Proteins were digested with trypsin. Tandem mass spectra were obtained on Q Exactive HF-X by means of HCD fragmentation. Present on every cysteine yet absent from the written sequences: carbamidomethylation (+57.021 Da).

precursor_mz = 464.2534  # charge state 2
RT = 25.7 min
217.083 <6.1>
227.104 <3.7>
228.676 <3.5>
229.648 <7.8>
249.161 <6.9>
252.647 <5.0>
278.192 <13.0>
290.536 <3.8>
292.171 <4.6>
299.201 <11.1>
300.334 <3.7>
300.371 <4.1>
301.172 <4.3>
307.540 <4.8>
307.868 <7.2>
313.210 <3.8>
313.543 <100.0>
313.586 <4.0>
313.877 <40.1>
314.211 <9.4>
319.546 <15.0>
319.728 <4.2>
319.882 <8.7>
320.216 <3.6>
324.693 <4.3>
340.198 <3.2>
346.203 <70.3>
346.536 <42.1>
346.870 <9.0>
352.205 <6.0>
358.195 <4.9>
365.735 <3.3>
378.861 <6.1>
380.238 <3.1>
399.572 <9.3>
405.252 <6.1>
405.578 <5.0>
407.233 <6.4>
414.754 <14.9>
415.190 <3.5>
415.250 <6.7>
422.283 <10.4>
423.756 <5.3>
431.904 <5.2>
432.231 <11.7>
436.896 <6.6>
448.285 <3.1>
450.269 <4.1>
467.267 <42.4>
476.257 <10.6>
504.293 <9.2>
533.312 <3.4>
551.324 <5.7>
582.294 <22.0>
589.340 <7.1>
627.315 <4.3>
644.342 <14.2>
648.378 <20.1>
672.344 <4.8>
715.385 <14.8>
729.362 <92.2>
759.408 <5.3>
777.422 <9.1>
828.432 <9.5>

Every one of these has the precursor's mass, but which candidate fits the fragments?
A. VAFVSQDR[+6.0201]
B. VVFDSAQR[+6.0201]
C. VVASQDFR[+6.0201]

VVFDSAQR[+6.0201], listed as B. The b and y ion matches total 1 for A, 5 for B and 2 for C.

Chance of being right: 99%
Labelled peaks: y3+ (380.238); y4+ (467.267); y5+ (582.294); y6+ (729.362); y7+ (828.432); y2-NH3+ (292.171)